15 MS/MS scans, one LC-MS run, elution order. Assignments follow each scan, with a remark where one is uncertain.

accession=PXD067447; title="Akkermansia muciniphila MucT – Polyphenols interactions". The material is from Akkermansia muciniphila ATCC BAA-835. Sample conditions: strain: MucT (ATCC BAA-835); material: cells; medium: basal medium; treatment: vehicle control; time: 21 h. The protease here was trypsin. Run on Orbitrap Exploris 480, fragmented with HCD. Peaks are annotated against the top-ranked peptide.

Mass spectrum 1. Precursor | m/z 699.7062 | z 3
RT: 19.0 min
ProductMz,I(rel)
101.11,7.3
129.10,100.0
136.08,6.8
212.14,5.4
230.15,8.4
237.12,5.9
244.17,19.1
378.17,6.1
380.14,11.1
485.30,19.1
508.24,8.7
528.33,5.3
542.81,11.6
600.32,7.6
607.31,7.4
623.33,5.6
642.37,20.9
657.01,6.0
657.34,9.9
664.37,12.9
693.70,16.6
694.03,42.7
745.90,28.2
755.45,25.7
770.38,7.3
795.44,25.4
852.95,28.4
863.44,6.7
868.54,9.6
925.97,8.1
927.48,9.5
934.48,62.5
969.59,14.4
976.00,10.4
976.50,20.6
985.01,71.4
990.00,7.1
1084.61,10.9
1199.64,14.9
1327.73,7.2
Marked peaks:
y(2) +PK	244.17
y(4) +RQ	528.33
y(5) +N	642.37
y(6) +L	755.45
y(7) +L	868.54
y(8) +T	969.59
y(8)++	485.30
y(9) +D	1084.61
y(9)++	542.81
y(10) +D	1199.64
y(10)++	600.32
y(11) +K	1327.73
y(11)++	664.37
y(12)++ +Y	745.90
y(13)++ +V	795.44
y(14)++ +D	852.95
y(15)++ +Y	934.48
y(15)+++	623.33
y(16)++ +T	985.01
y(16)+++	657.01
b(2) +KT	230.15
b(4) +YD	508.24
b(5) +V	607.31
b(6) +Y	770.38
b(14)++	863.44
b(15)++ +Q	927.48
b(16)++ +P	976.00
y(1)-H2O	129.10
y(15)-NH3++	925.97
y(16)-NH3++	976.50
b(2)-H2O	212.14
a(1)	101.11
precursor-H2O+++	693.70
precursor-NH3+++	694.03
int YDV	378.17
int TYD	380.14
imm. Y	136.08
y(16)+++ iso1	657.34
Shortlist:
1. KTYDVYKDDTLLNRQPK [near certain, 99%]

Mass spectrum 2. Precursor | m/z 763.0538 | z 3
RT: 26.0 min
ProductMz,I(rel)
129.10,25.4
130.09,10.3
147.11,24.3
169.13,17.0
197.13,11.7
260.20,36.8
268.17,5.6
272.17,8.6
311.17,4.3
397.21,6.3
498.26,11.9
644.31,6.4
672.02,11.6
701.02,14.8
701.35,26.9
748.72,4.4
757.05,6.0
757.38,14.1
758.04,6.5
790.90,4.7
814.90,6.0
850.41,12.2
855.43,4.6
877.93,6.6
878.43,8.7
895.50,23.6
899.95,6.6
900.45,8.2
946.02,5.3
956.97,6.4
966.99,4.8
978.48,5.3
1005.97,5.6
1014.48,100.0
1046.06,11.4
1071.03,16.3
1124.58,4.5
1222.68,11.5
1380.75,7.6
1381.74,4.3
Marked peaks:
y(1) +K	147.11
y(2) +L	260.20
y(17)+++	672.02
b(11)++	644.31
b(14)++ +NQV	814.90
b(15)++ +A	850.41
b(16)++ +V	899.95
b(17)++ +N	956.97
b(18)++ +D	1014.48
b(19)++ +L	1071.03
y(1)-H2O	129.10
y(1)-NH3	130.09
b(18)-NH3++	1005.97
precursor-H2O+++	757.05
precursor-NH3+++	757.38
b(16)++ iso1	900.45
Shortlist:
1. TGDTWERVARDNQVAVNDLK [very likely, 90%]

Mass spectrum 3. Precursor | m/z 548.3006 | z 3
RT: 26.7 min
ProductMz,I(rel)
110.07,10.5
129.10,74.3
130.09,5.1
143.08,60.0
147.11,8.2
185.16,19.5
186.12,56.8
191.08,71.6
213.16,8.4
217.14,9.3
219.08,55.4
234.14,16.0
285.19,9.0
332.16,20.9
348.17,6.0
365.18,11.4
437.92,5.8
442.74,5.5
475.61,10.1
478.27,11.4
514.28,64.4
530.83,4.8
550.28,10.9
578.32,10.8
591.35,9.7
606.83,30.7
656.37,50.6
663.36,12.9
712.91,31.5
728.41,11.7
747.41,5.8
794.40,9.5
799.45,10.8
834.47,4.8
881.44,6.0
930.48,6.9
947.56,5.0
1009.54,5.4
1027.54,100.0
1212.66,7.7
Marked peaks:
y(1) +K	147.11
y(2) +S	234.14
y(3) +M	365.18
y(4) +L	478.27
y(5) +L	591.35
y(6) +H	728.41
y(7) +A	799.45
y(8) +M	930.48
y(9) +P	1027.54
y(9)++	514.28
y(10)++ +K	578.32
y(11) +G	1212.66
y(11)++	606.83
y(12)++ +V	656.37
y(12)+++	437.92
y(13)++ +I	712.91
y(13)+++	475.61
b(2) +SM	219.08
b(3) +I	332.16
y(1)-H2O	129.10
y(1)-NH3	130.09
y(9)-H2O	1009.54
a(2)	191.08
int IV-CO	185.16
int GK	186.12
int IV	213.16
int VGK	285.19
int PMAHL	550.28
int PMAHLL	663.36
imm. H	110.07
Shortlist:
1. SMIVGKPMAHLLMSK [near certain, 99%]

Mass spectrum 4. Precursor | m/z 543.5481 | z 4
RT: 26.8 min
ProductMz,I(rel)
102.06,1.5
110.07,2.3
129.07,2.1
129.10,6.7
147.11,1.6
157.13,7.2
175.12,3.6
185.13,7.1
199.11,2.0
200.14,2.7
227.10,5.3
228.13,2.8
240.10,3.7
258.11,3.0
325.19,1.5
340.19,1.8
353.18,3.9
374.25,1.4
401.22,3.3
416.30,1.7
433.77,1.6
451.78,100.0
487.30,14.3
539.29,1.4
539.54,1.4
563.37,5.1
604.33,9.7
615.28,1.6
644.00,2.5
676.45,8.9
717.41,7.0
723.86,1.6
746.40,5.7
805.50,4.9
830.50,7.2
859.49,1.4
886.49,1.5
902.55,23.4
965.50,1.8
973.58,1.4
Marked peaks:
y(1) +R	175.12
y(3) +AK	374.25
y(11)++	723.86
y(16)++	965.50
y(16)+++	644.00
precursor-NH3++++	539.29
imm. E	102.06
imm. H	110.07
precursor-NH3++++ iso1	539.54
Shortlist:
1. KLGAELLHTKEFEDWAKR [toss-up, 60%]
2. something unlisted [toss-up, 40%]
Probably co-isolated: IAPELFLKR/2 at m/z 543.84, with b(2) 185.13, y(3) 416.30, y(4) 563.37, y(5) 676.45, y(7) 902.55, y(8) 973.58

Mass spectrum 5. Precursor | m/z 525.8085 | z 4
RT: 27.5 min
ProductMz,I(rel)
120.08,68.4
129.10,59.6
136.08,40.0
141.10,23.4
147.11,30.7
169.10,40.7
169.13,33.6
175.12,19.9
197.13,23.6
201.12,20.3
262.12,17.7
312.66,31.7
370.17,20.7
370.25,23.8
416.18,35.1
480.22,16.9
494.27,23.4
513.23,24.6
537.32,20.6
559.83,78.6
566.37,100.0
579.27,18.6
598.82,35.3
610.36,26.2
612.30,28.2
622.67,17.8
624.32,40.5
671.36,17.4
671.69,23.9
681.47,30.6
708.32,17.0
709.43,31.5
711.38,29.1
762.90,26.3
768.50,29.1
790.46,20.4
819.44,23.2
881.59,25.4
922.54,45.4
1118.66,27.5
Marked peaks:
y(1) +K	147.11
y(8)	922.54
y(10) +PV	1118.66
y(10)++	559.83
y(11)++ +T	610.36
y(13)++ +SD	711.38
b(4)	370.25
b(6) +PV	566.37
y(1)-H2O	129.10
b(2)-NH3	169.10
b(3)-H2O++	141.10
int PV-CO	169.13
int PV	197.13
int IS	201.12
imm. F	120.08
Shortlist:
1. GKIAPVISDTPVNVSFKVTK [very likely, 90%]

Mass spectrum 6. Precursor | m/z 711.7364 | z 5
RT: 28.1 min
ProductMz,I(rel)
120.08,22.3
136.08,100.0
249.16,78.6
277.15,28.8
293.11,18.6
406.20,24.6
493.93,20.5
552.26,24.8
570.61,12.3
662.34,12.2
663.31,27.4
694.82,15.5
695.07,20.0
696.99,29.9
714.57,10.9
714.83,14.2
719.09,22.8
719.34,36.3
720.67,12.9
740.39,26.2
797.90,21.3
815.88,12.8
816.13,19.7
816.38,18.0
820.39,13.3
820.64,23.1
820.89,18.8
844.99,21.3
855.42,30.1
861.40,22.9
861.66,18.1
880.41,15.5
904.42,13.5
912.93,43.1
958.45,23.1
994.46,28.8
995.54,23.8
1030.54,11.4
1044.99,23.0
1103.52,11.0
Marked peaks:
y(11)++	662.34
y(13)++ +GV	740.39
y(13)+++	493.93
y(14)++ +D	797.90
y(15)++ +D	855.42
y(15)+++	570.61
y(16)++ +D	912.93
y(17)++ +Y	994.46
y(17)+++	663.31
y(18)++ +T	1044.99
y(18)+++	696.99
y(19)+++ +A	720.67
y(23)+++	861.40
y(24)+++ +G	880.41
y(26)+++ +PH	958.45
b(2) +IY	277.15
b(3) +E	406.20
y(16)-NH3++	904.42
a(2)	249.16
int YE	293.11
imm. F	120.08
imm. Y	136.08
Shortlist:
1. IYELYPHGSTSFATYDDDGVTEEYRTGRGVR [very likely, 90%]

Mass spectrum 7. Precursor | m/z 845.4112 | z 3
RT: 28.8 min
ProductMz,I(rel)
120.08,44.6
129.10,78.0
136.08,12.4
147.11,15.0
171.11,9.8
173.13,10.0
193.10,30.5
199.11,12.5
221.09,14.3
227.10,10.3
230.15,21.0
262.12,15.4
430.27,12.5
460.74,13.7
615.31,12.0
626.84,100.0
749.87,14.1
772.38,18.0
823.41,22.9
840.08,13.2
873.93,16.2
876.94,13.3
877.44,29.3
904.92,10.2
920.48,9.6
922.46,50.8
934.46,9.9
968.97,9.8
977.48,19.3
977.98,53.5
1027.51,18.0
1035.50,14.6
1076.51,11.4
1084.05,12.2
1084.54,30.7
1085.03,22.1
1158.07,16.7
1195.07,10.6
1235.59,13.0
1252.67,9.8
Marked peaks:
y(1) +K	147.11
y(7)	920.48
y(7)++	460.74
y(8) +D	1035.50
y(14)++	876.94
y(16)++ +SN	977.48
b(2) +GY	221.09
y(1)-H2O	129.10
y(16)-NH3++	968.97
a(2)	193.10
imm. F	120.08
imm. Y	136.08
Shortlist:
1. GYFNVSNPKDTYLDMRDGWKK [very likely, 90%]

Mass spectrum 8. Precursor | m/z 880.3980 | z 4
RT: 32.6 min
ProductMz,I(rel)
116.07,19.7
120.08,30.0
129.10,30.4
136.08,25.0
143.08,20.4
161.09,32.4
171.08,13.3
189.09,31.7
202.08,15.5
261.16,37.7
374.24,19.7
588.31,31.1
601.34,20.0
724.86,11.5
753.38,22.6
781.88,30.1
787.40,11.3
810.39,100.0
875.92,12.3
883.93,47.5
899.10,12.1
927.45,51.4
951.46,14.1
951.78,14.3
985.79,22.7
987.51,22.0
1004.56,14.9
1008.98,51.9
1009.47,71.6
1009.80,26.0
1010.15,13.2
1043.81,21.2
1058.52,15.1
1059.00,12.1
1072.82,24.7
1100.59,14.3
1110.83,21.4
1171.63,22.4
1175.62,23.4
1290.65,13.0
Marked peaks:
y(3) +GGK	261.16
y(4) +L	374.24
y(10)	1004.56
y(12) +GN	1175.62
y(12)++	588.31
y(13) +D	1290.65
y(15)++ +SA	724.86
y(16)++ +G	753.38
y(17)++ +G	781.88
y(18)++ +G	810.39
y(19)++ +F	883.93
y(20)++ +S	927.45
y(21)++ +Y	1008.98
y(22)++ +V	1058.52
y(29)+++	951.46
y(30)+++ +C	985.79
y(31)+++ +A	1009.47
y(32)+++ +C	1043.81
y(33)+++ +S	1072.82
y(34)+++ +N	1110.83
b(2) +ST	189.09
y(1)-H2O	129.10
y(11)-H2O	1100.59
b(2)-H2O	171.08
a(2)	161.09
int NS	202.08
imm. F	120.08
imm. Y	136.08
Shortlist:
1. STNSCACSASTDKFVYSFGGGSADGNGSMKNLLGGK [near certain, 99%]

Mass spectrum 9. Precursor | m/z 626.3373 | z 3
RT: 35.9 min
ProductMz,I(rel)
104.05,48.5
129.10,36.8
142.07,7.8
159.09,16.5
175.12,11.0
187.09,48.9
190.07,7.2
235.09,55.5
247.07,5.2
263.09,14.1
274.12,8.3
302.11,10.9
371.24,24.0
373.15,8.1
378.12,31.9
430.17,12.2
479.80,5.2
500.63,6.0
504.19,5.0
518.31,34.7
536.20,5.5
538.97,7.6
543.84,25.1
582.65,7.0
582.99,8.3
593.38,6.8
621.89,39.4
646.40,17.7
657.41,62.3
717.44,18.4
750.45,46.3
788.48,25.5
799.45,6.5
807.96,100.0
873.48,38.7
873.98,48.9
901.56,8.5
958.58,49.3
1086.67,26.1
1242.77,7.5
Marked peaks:
y(1) +R	175.12
y(3) +PV	371.24
y(4) +F	518.31
y(5) +K	646.40
y(6) +A	717.44
y(7) +A	788.48
y(8) +L	901.56
y(9) +G	958.58
y(9)++	479.80
y(10) +K	1086.67
y(10)++	543.84
y(11)++ +V	593.38
y(12) +G	1242.77
y(12)++	621.89
y(13)++ +A	657.41
y(14)++ +W	750.45
y(14)+++	500.63
y(15)++ +D	807.96
y(15)+++	538.97
y(16)++ +M	873.48
y(16)+++	582.65
b(2) +MM	263.09
b(3) +D	378.12
a(2)	235.09
int MD	247.07
int DW-CO	274.12
int DW	302.11
int DWA	373.15
int DWAG	430.17
int MDWA	504.19
imm. M	104.05
imm. W	159.09
y(16)+++ iso1	582.99
y(16)++ iso1	873.98
Shortlist:
1. MMDWAGVKGLAAKFPVR [near certain, 99%]

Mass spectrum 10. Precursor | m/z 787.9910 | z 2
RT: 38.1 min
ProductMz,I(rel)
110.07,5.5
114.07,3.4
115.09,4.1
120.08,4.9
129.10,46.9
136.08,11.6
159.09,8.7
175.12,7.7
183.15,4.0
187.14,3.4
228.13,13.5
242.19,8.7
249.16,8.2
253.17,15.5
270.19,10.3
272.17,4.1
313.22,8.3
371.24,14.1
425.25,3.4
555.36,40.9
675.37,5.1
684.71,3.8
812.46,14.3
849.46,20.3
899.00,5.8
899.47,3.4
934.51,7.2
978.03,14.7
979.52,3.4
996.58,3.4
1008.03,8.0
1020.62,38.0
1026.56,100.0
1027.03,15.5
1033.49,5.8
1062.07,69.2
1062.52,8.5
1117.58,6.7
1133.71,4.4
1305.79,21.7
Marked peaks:
y(1) +R	175.12
y(5)	555.36
y(8) +AAD	812.46
y(10) +AI	996.58
y(13) +PVL	1305.79
b(2) +LR	270.19
b(10)	1020.62
b(11) +L	1133.71
y(4)-NH3	425.25
b(2)-NH3	253.17
Shortlist:
1. LRPVLAIAADLPLGR [very likely, 90%]
Probably co-isolated: IKAPSAVPLRVDFAGGWLDVPR/3 at m/z 788.78, with b(2) 242.19, y(2) 272.17, b(3) 313.22, y(3) 371.24, y(8) 899.47, y(10) 1117.58

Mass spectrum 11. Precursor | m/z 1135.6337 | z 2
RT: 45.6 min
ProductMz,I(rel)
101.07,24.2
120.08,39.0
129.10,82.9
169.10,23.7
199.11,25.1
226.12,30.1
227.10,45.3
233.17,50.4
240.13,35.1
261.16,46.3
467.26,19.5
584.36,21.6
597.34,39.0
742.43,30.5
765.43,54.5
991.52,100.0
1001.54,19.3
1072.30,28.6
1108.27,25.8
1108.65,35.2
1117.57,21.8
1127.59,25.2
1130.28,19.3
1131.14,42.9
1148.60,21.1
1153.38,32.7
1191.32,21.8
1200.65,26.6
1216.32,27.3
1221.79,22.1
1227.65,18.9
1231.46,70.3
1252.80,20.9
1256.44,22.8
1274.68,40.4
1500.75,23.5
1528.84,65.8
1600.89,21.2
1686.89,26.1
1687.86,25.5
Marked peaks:
y(9)	1148.60
y(13)	1528.84
y(15) +SA	1686.89
b(5)	584.36
b(7) +SA	742.43
imm. Q	101.07
Shortlist:
1. GLVKWSAPAVLAQMDTLWKR [toss-up, 60%]
2. something unlisted [toss-up, 40%]

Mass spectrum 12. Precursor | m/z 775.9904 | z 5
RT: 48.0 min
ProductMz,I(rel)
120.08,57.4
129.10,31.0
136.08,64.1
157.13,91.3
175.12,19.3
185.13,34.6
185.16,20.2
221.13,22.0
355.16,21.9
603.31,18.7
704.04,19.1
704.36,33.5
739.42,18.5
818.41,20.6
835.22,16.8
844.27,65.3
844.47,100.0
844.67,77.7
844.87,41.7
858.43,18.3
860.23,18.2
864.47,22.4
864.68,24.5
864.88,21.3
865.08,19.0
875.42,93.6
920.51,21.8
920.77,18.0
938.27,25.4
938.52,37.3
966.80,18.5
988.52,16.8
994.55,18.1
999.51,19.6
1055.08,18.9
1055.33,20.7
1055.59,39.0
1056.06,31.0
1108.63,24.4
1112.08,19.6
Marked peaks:
y(1) +R	175.12
y(5)	603.31
y(6) +T	704.36
y(7) +N	818.41
y(8) +G	875.42
y(9) +L	988.52
b(17)+++	704.04
b(18)++ +L	1112.08
imm. F	120.08
imm. Y	136.08
Shortlist:
1. FVKEYRDSTYLKTAMYLLGETYTNLGNTDEAIR [very likely, 90%]

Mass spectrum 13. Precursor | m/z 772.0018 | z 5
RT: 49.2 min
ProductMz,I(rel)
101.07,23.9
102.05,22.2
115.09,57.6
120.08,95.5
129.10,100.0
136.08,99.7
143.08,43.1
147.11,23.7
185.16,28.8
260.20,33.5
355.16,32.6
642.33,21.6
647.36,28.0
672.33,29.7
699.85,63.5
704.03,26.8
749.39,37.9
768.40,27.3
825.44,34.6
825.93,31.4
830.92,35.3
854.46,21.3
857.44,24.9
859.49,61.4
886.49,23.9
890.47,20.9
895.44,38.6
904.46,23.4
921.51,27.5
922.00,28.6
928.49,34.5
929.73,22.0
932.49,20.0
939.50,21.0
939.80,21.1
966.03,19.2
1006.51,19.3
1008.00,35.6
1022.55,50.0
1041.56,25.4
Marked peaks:
y(1) +K	147.11
y(2) +I	260.20
y(8)	859.49
y(9) +Y	1022.55
y(11)++ +NF	642.33
y(12)++ +D	699.85
y(13)++ +V	749.39
y(14)++ +Y	830.92
y(15)++ +E	895.44
y(17)++ +PQ	1008.00
y(17)+++	672.33
b(2) +AA	143.08
b(9)	857.44
b(10) +A	928.49
b(11) +L	1041.56
b(18)++	921.51
y(1)-H2O	129.10
a(2)	115.09
precursor-H2O^5	768.40
int PQE	355.16
imm. Q	101.07
imm. E	102.05
imm. F	120.08
imm. Y	136.08
Shortlist:
1. AATDEAKVAALM[+15.9949]EVLKLAPQEYVDNFYGDVKAEIK [very likely, 90%]

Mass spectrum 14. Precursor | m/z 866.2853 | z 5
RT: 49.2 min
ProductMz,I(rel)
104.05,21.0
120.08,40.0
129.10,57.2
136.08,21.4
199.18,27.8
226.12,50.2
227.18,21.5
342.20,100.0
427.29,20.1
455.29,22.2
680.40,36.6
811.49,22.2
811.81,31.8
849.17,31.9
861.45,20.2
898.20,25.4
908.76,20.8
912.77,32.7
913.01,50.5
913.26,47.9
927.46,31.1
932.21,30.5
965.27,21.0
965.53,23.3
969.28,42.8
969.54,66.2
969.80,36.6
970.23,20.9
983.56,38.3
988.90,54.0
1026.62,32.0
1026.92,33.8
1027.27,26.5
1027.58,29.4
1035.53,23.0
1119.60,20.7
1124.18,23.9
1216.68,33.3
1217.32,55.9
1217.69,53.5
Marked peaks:
y(18)++	1026.62
y(22)+++	811.49
y(23)+++ +I	849.17
y(24)+++ +F	898.20
y(27)+++ +GNT	988.90
y(33)+++	1216.68
b(2) +LL	227.18
b(3) +D	342.20
b(4) +L	455.29
b(6) +PQ	680.40
b(10)	1119.60
a(2)	199.18
a(4)	427.29
imm. M	104.05
imm. F	120.08
Shortlist:
1. LLDLPQPVQDMLGNTFISVGHAKVLLSLKNKDQQIQLGR [very likely, 90%]

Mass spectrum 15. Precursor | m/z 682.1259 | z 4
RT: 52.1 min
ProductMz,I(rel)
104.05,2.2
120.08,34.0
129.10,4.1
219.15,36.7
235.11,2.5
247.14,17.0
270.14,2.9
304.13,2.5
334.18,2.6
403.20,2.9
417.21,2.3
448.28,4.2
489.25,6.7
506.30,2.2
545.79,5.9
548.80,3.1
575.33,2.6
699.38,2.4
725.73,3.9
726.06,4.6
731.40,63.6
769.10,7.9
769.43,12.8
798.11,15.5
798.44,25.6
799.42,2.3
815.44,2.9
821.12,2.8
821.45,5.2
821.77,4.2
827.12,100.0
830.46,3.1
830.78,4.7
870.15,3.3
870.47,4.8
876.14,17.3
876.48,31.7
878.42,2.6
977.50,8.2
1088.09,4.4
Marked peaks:
y(8)++	448.28
y(12)++	699.38
y(15)+++ +IRG	575.33
y(19)+++	731.40
y(20)+++ +L	769.10
y(21)+++ +S	798.11
y(22)+++ +S	827.12
y(23)+++ +F	876.14
b(2) +VF	247.14
b(3) +S	334.18
y(19)-NH3++	1088.09
b(4)-H2O	403.20
a(2)	219.15
int FS	235.11
imm. M	104.05
imm. F	120.08
y(20)+++ iso1	769.43
y(21)+++ iso1	798.44
y(23)+++ iso1	876.48
Shortlist:
1. VFSSLPIEEIRGELMEALRVPSPR [very likely, 90%]